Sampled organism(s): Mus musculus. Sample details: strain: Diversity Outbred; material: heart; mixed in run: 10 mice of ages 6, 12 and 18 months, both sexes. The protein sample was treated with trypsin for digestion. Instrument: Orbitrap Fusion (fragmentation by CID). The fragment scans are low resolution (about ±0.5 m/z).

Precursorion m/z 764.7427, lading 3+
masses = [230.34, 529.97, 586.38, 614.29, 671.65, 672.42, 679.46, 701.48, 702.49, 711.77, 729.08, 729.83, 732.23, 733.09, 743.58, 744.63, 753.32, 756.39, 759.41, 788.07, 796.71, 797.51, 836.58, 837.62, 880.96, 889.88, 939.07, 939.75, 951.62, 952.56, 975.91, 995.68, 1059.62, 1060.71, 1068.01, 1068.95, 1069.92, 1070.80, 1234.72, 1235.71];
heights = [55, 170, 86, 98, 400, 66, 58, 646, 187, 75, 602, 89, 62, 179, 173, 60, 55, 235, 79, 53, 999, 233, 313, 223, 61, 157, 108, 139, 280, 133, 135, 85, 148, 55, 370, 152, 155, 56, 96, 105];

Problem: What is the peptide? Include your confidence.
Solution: (tmt)-LNEDK(tmt)PADDYSAVLQR, probability 0.99

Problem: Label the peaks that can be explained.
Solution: y12++ 796.71, b4 701.48, b9++ 729.08, b8++ 671.65, y7 836.58, y8 951.62, b4 isotope 702.49, b5++ 529.97, b12++ 889.88, b15++ 1059.62, y15++ 975.91, y8 isotope 952.56, b13++ 939.07, b7++ 614.29, y11 1234.72, y5 or b3 586.38, b14++ 995.68